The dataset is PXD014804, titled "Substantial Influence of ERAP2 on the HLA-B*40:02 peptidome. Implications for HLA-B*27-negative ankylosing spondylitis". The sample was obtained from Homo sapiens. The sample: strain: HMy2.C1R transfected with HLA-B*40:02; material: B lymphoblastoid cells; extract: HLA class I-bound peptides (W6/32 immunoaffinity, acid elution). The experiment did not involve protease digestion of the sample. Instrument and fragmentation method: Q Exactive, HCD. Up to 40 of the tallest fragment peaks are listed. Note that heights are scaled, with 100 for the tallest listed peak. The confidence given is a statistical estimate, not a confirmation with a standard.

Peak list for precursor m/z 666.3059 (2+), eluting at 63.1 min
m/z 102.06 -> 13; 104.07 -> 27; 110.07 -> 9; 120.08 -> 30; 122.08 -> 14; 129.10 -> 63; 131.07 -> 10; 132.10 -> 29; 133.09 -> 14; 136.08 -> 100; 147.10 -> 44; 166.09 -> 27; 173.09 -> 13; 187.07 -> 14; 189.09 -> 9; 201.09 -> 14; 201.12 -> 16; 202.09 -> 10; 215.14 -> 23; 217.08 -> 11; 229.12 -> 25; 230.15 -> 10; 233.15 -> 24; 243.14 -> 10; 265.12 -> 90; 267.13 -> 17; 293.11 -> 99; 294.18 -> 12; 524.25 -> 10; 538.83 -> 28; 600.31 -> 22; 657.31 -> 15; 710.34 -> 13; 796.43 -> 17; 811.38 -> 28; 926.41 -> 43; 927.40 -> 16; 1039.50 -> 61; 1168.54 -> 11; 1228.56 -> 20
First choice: YEIDTGEETKF
P(correct): 99%
Mods: none; Theoretical neutral mass: 1330.5929 Da; Mass error: +3.3 ppm; Cleavages seen: 7 of 10; Protein match: Heat shock 70 kDa protein 14 (HSPA14, Q0VDF9); Residues whose order the peaks leave open: G6-T9
Explained peaks: E immonium 102.06, F immonium 120.08, Y immonium 136.08, y(1) 166.09, int(GE) 187.07, int(DT-CO) 189.09, int(ID-CO) 201.12, int(EI-CO) 215.14, int(DT) 217.08, int(ID) 229.12, int(TK) 230.15, int(EI) 243.14, a(2) 265.12, b(2) 293.11, y(2) 294.18, y(6) 710.34, y(7) 811.38, y(8) 926.41, y(9) 1039.50, y(10) 1168.54